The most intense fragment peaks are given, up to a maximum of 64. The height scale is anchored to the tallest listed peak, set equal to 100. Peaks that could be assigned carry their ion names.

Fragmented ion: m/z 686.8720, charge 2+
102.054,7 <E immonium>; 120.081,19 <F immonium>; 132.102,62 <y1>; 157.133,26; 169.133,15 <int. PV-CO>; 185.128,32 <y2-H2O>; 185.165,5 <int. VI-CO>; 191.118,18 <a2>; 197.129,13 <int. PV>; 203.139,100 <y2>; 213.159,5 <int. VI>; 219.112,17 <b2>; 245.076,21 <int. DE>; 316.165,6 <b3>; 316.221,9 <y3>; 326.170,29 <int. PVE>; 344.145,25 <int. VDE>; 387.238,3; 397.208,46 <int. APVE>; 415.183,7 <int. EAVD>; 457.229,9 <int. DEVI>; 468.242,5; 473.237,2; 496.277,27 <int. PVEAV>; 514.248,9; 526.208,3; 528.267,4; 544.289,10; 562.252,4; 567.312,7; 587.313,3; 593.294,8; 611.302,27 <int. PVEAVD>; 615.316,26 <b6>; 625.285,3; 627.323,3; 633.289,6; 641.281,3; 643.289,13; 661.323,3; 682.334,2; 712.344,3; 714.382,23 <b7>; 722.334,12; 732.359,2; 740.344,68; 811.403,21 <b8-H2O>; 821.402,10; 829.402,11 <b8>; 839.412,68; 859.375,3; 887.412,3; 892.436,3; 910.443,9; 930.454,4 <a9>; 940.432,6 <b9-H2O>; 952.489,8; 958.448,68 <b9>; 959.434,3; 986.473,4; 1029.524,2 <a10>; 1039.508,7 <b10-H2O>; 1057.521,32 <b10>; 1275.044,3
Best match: FAPVEAVDEVIAL, almost certain, 99%
PTMs: none
Bonds covered: 9 of 12
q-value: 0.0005
From protein: serine--tRNA ligase (SMACR_07013, A0A8S8ZA81)
Residues: 51-63
Cleavage: one end was not made by the enzyme

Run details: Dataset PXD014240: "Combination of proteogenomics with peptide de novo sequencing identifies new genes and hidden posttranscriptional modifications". This sample is of Sordaria macrospora origin. Sample details: strain: R19027 (wild type); genotype: wild type; genome: PRJNA391581; material: mycelium; time: 7 days; medium: BMM liquid medium; method: trypsin digestion, pH 8. Digestion: trypsin.